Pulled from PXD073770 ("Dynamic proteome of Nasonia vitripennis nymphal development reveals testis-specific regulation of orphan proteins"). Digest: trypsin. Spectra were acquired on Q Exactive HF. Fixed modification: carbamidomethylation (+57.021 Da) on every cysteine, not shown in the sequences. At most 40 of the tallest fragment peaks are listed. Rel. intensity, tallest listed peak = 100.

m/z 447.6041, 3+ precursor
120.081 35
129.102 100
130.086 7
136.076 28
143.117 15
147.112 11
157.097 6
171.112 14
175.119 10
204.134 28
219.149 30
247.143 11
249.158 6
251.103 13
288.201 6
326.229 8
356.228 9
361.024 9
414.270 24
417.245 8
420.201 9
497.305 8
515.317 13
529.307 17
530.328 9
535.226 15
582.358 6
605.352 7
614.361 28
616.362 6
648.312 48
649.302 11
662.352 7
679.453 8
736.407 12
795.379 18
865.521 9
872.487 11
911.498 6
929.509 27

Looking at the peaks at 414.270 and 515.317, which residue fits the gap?
For a gap of 101.047, the match is threonine (T), with residue mass 101.048.

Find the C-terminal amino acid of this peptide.
K = lysine.

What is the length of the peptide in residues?
13 residues long.

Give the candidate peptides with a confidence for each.
IGLKGPLM[+15.9949]TPIGK [confident, 99%]

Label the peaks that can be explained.
147.112: y1+; 204.134: y2+; 414.270: y4+; 515.317: y5+; 662.352: y6+; 872.487: y8+; 929.509: y9+; 529.307: y10++; 614.361: y12++; 171.112: b2+; 679.453: b7+; 129.102: y1-H2O+; 130.086: y1-NH3+; 497.305: y5-H2O+; 249.158: y5-H2O++; 911.498: y9-H2O+; 582.358: y12-CH4SO++; 605.352: y12-H2O++; 143.117: a2+; 356.228: int. GLKG

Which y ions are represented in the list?
y1, y2, y4, y5, y6, y8, y9, y10 and y12.